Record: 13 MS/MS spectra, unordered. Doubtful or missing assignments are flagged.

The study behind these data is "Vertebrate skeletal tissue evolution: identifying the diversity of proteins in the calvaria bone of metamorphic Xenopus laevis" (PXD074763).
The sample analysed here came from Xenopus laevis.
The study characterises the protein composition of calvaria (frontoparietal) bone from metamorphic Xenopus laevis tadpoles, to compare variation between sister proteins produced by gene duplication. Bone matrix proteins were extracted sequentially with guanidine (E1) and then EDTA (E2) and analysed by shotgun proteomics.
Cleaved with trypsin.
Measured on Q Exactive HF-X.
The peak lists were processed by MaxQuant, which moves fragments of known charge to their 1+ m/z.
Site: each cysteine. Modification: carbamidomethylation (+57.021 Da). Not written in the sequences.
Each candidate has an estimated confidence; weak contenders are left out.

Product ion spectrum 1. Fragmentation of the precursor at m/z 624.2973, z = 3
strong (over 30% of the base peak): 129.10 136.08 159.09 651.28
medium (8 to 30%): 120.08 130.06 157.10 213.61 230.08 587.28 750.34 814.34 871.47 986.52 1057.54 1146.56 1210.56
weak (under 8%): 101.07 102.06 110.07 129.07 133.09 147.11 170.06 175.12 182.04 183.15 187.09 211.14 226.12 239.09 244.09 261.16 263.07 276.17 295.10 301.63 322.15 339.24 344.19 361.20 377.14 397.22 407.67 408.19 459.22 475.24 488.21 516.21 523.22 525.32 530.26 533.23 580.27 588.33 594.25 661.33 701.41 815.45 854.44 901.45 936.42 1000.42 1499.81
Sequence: GVDNFKPIWYGADM[Oxidation]NK
ID confidence: near certain
Mods: oxidation on M14; Explained intensity: 81%; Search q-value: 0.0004
Ion assignments:
- 129.10: a2
- 136.08: Imm-Y
- 159.09: Imm-W
- 651.28: y6
- 871.47: b8
- 587.28: y6-CH4SO
- 814.34: y7
- 750.34: y7-CH4SO
- 1210.56: y10
- 230.08: int DN
- 157.10: b2
- 1146.56: y10-CH4SO
- 1057.54: b9
- 120.08: Imm-F
- 533.23: b5
- 523.22: y4
- 594.25: y5
- 408.19: y3
- 261.16: y2
- 263.07: int DM[Oxidation]
- 147.11: y1
- 183.15: int PI-CO
- 1000.42: y8
- 397.22: int PIW
- 936.42: y8-CH4SO
- 459.22: y4-CH4SO
- 525.32: int KPIW
- 276.17: int FK
- 516.21: b5-NH3
- 101.07: int GA-CO
- 407.67: y7 2+
- 339.24: int KPI
- 211.14: int PI
- 244.09: int GAD
- 344.19: y3-CH4SO
- 377.14: int DNF
- 661.33: b6
- 129.07: int GA
- 530.26: y5-CH4SO
- 854.44: b8-NH3

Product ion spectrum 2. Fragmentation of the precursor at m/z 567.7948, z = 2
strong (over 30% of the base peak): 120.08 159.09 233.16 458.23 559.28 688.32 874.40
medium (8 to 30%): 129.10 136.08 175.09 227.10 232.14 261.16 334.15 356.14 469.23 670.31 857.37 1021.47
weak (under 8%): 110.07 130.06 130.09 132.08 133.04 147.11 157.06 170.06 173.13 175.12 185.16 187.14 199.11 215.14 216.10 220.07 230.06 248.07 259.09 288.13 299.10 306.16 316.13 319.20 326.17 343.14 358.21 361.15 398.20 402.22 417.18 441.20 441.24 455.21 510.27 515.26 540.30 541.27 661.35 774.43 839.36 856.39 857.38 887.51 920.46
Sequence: CSLLNDLTAK
ID confidence: very likely
Mods: only the fixed ones; Explained intensity: 16%; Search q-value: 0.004
Ion assignments:
- 559.28: prec-NH3 2+
- 129.10: y1-H2O
- 774.43: y7
- 147.11: y1
- 133.04: a1
- 248.07: b2
- 887.51: y8
- 661.35: y6
- 361.15: b3
- 220.07: a2
- 230.06: b2-H2O
- 130.09: y1-NH3
- 343.14: b3-H2O
- 319.20: y3

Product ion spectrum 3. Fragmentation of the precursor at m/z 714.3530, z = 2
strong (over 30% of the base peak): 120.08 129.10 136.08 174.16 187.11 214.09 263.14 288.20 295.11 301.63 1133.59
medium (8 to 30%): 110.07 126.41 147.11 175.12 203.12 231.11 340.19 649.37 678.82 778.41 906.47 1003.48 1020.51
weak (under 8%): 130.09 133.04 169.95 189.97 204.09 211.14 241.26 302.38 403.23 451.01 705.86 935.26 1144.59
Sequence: FM[Oxidation]LNQEFVDLR
ID confidence: near certain
Mods: oxidation on M2; Explained intensity: 39%; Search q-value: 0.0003
Ion assignments:
- 120.08: Imm-F
- 288.20: y2
- 1133.59: y9
- 295.11: b2
- 175.12: y1
- 1020.51: y8
- 778.41: y6
- 231.11: b2-CH4SO
- 649.37: y5
- 1003.48: y8-NH3
- 906.47: y7
- 403.23: y3

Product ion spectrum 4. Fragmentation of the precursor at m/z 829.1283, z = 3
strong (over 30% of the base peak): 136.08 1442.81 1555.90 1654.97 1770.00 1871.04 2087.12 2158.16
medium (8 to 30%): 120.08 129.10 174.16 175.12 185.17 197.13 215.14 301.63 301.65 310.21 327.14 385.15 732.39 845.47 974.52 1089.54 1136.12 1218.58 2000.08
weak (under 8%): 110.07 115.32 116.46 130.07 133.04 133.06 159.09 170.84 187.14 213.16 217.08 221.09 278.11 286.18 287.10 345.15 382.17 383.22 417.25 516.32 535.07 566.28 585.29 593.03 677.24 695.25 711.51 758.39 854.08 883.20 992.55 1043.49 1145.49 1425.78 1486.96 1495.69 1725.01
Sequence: ITLASETDVLPAPTITISRPSFR
ID confidence: very likely
Mods: none; Explained intensity: 64%; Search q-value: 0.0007
Ion assignments:
- 1442.81: y13
- 2087.12: y19
- 1871.04: y17
- 1654.97: y15
- 1555.90: y14
- 2158.16: y20
- 1770.00: y16
- 2000.08: y18
- 310.21: b3-H2O
- 215.14: b2
- 732.39: y6-NH3
- 185.17: int VL-CO
- 845.47: y7-NH3
- 175.12: y1
- 197.13: b2-H2O
- 1136.12: y21 2+
- 120.08: Imm-F
- 187.14: a2
- 217.08: int SE
- 213.16: int VL
- 286.18: int TLA
- 1425.78: y13-NH3

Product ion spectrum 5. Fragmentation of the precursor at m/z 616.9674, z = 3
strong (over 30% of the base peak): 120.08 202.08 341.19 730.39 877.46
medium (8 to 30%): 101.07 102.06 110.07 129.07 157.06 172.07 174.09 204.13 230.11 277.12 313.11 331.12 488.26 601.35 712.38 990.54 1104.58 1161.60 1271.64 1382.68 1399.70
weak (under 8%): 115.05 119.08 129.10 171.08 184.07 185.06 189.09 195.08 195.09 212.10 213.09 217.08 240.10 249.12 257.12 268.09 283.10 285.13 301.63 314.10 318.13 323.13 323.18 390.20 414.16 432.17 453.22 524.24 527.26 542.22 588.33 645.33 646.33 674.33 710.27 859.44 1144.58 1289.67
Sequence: NSETQQGNIFELFHGK
ID confidence: near certain
Mods: none; Explained intensity: 84%; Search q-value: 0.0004
Ion assignments:
- 877.46: y7
- 341.19: y3
- 730.39: y6
- 120.08: Imm-F
- 202.08: b2
- 601.35: y5
- 174.09: a2
- 1161.60: y10
- 488.26: y4
- 1399.70: y12-H2O
- 204.13: y2
- 1271.64: y11-H2O
- 990.54: y8
- 110.07: Imm-H
- 230.11: int TQ
- 712.38: y6-H2O
- 102.06: Imm-E
- 331.12: b3
- 101.07: Imm-Q
- 313.11: b3-H2O
- 172.07: int GN
- 1104.58: y9
- 277.12: int FE
- 285.13: int FH
- 1289.67: y11
- 185.06: b2-NH3
- 323.18: y3-H2O
- 217.08: int SE
- 189.09: int SE-CO
- 314.10: b3-NH3
- 195.09: int HG
- 432.17: b4
- 184.07: b2-H2O
- 859.44: y7-H2O
- 542.22: b5-H2O
- 414.16: b4-H2O
- 212.10: int TQ-H2O
- 1144.58: y10-NH3
- 645.33: y11 2+
- 257.12: int QQ
- 129.10: y1-H2O
- 249.12: int FE-CO
- 390.20: int IFE
- 527.26: int ELFH
- 318.13: int SET

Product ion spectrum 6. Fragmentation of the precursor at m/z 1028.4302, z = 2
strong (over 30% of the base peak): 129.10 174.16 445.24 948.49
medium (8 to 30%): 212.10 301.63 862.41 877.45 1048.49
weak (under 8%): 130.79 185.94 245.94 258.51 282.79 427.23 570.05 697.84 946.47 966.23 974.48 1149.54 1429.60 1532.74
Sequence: GASDCTEWTWGSCIPNSK
ID confidence: toss-up
Ion assignments:
- 445.24: y4
- 129.10: y1-H2O
- 862.41: y8
- 1048.49: y9
- 1149.54: y10
- 427.23: y4-H2O

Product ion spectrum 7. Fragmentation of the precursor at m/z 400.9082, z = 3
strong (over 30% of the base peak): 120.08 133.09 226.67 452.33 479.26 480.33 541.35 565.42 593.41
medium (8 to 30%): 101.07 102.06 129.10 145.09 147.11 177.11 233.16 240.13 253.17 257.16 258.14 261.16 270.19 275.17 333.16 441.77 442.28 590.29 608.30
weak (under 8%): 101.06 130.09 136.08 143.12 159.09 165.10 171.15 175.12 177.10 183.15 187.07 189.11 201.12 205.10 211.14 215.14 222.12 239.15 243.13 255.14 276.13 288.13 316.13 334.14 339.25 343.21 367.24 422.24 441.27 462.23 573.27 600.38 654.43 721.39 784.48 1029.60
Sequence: IRPILEGFQK
ID confidence: near certain
Mods: none; Explained intensity: 65%; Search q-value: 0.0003
Ion assignments:
- 480.33: b4
- 120.08: Imm-F
- 452.33: a4
- 593.41: b5
- 479.26: y4
- 565.42: a5
- 258.14: y2-NH3
- 608.30: y5
- 253.17: b2-NH3
- 590.29: y5-H2O
- 102.06: Imm-E
- 129.10: y1-H2O
- 270.19: b2
- 257.16: y2-H2O
- 101.07: Imm-Q
- 147.11: y1
- 275.17: y2
- 333.16: int GFQ
- 240.13: y4 2+
- 177.10: int GF-CO
- 183.15: int PI-CO
- 339.25: a3
- 422.24: y3
- 130.09: y1-NH3
- 276.13: int FQ
- 367.24: b3
- 721.39: y6
- 205.10: int GF
- 316.13: int EGF-H2O
- 187.07: int EG
- 175.12: b3-H2O 2+
- 462.23: y4-NH3
- 211.14: int PI
- 243.13: int LE
- 334.14: int EGF
- 215.14: int LE-CO

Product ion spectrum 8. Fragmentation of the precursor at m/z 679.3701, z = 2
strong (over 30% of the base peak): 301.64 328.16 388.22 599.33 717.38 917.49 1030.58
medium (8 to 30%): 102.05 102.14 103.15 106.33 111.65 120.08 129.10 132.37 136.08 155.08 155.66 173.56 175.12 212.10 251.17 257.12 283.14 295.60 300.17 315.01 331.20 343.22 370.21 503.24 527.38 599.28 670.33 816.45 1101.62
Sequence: AGAGALTVTIDGPSK
ID confidence: near certain
Mods: none; Explained intensity: 54%; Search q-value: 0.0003
Ion assignments:
- 917.49: y9
- 388.22: y4
- 1030.58: y10
- 328.16: b5
- 717.38: y7
- 129.10: y1-H2O
- 816.45: y8
- 155.08: int GP
- 257.12: b4
- 331.20: y3
- 300.17: a5
- 370.21: y4-H2O
- 1101.62: y11
- 503.24: y5

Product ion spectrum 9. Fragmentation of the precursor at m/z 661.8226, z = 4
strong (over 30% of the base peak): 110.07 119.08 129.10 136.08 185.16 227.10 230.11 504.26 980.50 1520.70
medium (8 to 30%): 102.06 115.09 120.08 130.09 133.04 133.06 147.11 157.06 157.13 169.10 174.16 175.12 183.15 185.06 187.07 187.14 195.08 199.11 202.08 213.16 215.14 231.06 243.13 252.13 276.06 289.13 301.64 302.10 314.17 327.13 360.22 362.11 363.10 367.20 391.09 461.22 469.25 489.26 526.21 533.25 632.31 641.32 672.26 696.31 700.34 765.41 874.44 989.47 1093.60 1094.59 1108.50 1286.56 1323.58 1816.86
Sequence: SNCKPIPATLVLCHDIEYPNM[Oxidation]R
ID confidence: very likely
Mods: oxidation on M21; Explained intensity: 28%; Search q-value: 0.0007
Ion assignments:
- 110.07: Imm-H
- 136.08: Imm-Y
- 533.25: y4
- 469.25: y4-CH4SO
- 874.44: y7-CH4SO
- 989.47: y8-CH4SO
- 133.04: Imm-C(cam)
- 632.31: y5-CH4SO
- 700.34: b6
- 102.06: Imm-E
- 185.06: b2-NH3
- 1286.56: y10-CH4SO
- 202.08: b2
- 696.31: y5
- 175.12: y1
- 362.11: b3

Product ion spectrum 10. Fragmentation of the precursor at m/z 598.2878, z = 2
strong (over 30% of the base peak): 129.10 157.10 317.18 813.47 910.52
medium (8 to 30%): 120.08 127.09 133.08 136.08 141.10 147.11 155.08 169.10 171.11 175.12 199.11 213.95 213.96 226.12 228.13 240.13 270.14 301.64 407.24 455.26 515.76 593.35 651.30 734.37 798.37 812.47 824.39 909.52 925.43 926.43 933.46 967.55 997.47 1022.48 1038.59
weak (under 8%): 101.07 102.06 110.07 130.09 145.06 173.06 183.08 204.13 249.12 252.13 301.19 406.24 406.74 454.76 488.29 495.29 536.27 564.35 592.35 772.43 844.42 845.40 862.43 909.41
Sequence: TPAQFDEM[Oxidation]IK
ID confidence: near certain
Mods: oxidation on M8; Explained intensity: 30%; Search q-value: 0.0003
Ion assignments:
- 129.10: y1-H2O
- 171.11: a2
- 199.11: b2
- 147.11: y1
- 120.08: Imm-F
- 926.43: y7
- 997.47: y8
- 798.37: y6
- 933.46: y8-CH4SO
- 407.24: y3
- 651.30: y5
- 270.14: b3
- 734.37: y6-CH4SO
- 252.13: b3-H2O
- 130.09: y1-NH3
- 536.27: y4
- 862.43: y7-CH4SO
- 102.06: Imm-E
- 101.07: Imm-Q

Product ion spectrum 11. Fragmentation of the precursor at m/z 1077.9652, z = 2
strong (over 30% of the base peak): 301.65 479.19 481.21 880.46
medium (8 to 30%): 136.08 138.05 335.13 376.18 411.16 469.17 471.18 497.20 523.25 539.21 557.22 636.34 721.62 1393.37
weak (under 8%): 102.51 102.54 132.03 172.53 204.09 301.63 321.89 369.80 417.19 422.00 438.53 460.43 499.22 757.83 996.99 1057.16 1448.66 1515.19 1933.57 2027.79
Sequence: YGNADGEFCNFPFLFNDK
ID confidence: very likely
Mods: only the fixed ones; Explained intensity: 23%; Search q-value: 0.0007
Ion assignments:
- 880.46: y7
- 335.13: b3
- 376.18: y3
- 523.25: y4
- 636.34: y5
- 136.08: Imm-Y
- 1448.66: y11

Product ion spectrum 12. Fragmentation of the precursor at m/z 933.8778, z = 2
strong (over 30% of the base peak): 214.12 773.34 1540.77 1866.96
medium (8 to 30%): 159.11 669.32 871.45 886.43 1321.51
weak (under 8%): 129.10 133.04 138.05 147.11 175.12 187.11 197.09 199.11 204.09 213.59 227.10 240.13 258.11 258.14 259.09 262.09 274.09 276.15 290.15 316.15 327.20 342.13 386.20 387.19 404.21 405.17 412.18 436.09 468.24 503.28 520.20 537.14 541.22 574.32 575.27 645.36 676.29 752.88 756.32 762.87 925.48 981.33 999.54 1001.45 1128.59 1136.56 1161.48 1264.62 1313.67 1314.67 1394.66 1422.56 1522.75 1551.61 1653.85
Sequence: SVEETCCDIPGVDDDR
ID confidence: near certain
Mods: only the fixed ones; Explained intensity: 34%; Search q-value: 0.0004
Ion assignments:
- 773.34: y7
- 159.11: a2
- 886.43: y8
- 1321.51: y11
- 290.15: y2
- 187.11: b2
- 1161.48: y10
- 520.20: y4
- 175.12: y1
- 1422.56: y12
- 1001.45: y9
- 676.29: y6
- 537.14: int TCCD
- 436.09: int CCD
- 405.17: y3
- 1551.61: y13
- 316.15: b3
- 981.33: b8
- 756.32: y7-NH3
- 133.04: Imm-C(cam)

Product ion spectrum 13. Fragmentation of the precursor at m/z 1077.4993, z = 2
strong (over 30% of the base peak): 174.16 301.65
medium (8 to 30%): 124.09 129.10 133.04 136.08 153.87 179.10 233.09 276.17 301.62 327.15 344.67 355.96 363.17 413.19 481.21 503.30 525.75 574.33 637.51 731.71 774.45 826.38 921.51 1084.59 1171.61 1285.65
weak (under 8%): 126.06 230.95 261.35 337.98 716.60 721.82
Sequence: YNSENNFNSYFSLANITR
ID confidence: very likely
Mods: none; Explained intensity: 32%; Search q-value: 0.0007
Ion assignments:
- 574.33: y5
- 774.45: y7
- 1285.65: y11
- 1084.59: y9
- 1171.61: y10
- 136.08: Imm-Y
- 276.17: y2
- 503.30: y4
- 921.51: y8